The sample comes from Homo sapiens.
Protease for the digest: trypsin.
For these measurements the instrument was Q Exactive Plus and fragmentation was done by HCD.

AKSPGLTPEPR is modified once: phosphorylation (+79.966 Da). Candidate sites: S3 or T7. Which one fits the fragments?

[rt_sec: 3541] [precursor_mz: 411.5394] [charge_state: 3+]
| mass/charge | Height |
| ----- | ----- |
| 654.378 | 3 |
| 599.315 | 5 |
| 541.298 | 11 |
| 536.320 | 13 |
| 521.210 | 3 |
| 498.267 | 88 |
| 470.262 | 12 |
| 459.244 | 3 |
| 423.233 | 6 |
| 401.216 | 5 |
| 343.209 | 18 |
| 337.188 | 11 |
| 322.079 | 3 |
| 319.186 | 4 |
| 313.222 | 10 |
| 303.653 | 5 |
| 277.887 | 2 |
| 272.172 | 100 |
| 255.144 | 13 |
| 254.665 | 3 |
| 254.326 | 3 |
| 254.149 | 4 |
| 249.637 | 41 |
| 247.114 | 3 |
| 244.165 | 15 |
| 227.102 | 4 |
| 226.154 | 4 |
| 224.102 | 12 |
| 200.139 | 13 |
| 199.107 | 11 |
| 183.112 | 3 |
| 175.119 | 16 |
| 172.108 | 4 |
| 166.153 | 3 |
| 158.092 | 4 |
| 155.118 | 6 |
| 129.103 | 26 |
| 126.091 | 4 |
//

Modification site S3, peptide AKS(ph)PGLTPEPR. The ions b5 at 521.210 and y5 at 599.315 fit S3 and not T7.

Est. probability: 99%
Annotated peaks: {"158.092": "y1-17", "175.119": "y1", "183.112": "b2-17", "199.107": "int(TP)", "200.139": "b2", "227.102": "int(PE)", "249.637": "y4(2+)", "255.144": "y2-17", "272.172": "y2", "319.186": "b7-98(2+)", "322.079": "int(S(ph)PG)", "401.216": "y3", "423.233": "b5-98", "498.267": "y4", "521.210": "b5", "536.320": "b6-98", "599.315": "y5"}